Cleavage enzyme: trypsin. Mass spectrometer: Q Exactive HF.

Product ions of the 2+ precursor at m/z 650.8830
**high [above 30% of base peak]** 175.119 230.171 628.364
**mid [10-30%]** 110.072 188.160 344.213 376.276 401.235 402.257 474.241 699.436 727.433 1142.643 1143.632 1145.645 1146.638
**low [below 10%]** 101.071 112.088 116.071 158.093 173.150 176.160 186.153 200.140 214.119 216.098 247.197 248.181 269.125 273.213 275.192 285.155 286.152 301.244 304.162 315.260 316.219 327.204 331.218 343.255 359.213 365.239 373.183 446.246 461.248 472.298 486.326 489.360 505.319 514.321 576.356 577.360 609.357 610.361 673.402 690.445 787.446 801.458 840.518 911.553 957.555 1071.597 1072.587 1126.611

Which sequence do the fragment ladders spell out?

The precursor sits at m/z 650.8830 with charge 2+, so the neutral mass is 1299.751 Da.

y ladder, read from the C-terminal end, beginning with water plus a proton (19.018):
y1 175.119: +156.101 = R
y 461.248: +286.129 = a gap, left open
y 673.402: +212.154 = perhaps L/I + V (order unknown)
y 787.446: +114.044 = N
y 957.555: +170.109 = perhaps A + V, or G + L/I (order unknown)
From: last y ion; to: whole peptide (MH+); difference: 343.20 = N with the terminal +229.16

Take a proton (1.007) as the start and read the b series from the N-terminus:
b1 344.213: +343.206 = N with the terminal +229.16
b2 401.235: +57.022 = G
b3 514.321: +113.086 = L/I
b4 628.364: +114.043 = N
b5 727.433: +99.069 = V
b6 840.518: +113.085 = L/I
b7 911.553: +71.035 = A
Remaining mass between the last b ion and MH+ - H2O: 371.20 = a gap, left open

Between the cleavages of b 911.553 and y 175.119, by the precursor mass: 215.09 = perhaps N + T, or Q + S (order unknown)

Sequence with mass gaps: (tmt)-NGLNVLA[215.09]R. I and L are not distinguished.

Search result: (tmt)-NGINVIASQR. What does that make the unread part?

The gap of 215.09 is SQ, calculated 215.091.
Whole peptide: calculated 1299.746 Da, measured 1299.751.

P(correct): 99%
Fragment annotation: 101.071 = immonium Q, 112.088 = immonium R-NH3, 158.093 = y(1)-NH3, 175.119 = y(1), 230.171 = intact tag, 285.155 = GIN internal, 286.152 = y(2)-NH3, 316.219 = a(1), 327.204 = INV internal, 344.213 = b(1), 373.183 = y(3)-NH3, 401.235 = b(2), 461.248 = y(4), 486.326 = a(3), 514.321 = b(3), 628.364 = b(4), 673.402 = y(6), 699.436 = a(5), 727.433 = b(5), 787.446 = y(7), 840.518 = b(6), 911.553 = b(7), 957.555 = y(9)